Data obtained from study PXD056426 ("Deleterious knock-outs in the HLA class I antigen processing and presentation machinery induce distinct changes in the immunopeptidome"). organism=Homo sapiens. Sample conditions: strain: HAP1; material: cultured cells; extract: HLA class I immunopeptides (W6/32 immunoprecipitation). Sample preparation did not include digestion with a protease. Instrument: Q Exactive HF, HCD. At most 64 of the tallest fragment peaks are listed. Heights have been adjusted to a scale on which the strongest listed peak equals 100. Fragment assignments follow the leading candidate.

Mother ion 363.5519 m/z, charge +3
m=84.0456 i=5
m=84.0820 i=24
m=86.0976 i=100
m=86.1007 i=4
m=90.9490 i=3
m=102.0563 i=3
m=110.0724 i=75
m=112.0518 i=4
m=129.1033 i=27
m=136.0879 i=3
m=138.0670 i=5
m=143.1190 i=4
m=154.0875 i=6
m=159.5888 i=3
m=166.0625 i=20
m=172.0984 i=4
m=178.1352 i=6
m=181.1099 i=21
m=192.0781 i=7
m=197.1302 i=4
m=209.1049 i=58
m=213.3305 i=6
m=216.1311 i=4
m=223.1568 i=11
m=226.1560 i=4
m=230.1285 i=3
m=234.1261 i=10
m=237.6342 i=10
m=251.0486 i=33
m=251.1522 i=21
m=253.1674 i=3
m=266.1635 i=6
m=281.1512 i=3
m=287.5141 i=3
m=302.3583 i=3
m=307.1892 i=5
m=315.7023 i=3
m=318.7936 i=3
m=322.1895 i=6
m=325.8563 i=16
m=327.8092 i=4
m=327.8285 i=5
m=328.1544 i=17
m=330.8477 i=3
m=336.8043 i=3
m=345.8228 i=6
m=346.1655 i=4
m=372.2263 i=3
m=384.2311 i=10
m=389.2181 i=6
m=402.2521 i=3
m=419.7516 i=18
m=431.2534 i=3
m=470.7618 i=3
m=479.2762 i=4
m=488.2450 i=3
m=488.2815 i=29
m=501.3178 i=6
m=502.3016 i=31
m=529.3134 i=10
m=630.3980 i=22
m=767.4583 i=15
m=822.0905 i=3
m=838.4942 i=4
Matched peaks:
389.2181: y3 +RVD
502.3016: y4 +L
630.3980: y5 +K
315.7023: y5(2+)
767.4583: y6 +H
384.2311: y6(2+)
838.4942: y7 +A
419.7516: y7(2+)
488.2815: y8(2+) +H
325.8563: y8(3+)
251.1522: b2 +LH
322.1895: b3 +A
230.1285: b4(2+) +H
307.1892: y5-NH3(2+)
479.2762: y8-H2O(2+)
223.1568: a2
181.1099: HA-CO internal
209.1049: HA internal
266.1635: HK internal
346.1655: HAH internal
84.0820: immonium K-NH3
86.0976: immonium L/I
110.0724: immonium H
Peptide candidates:
  LHAHKLRVD (99%)
Modified residues: none; Chemical formula: C48H81N17O12; Monoisotopic mass: 1087.6251 Da; Precursor error: +8.1 ppm; Cleavages seen: 6 of 8; Measured neutral mass: 1087.634 Da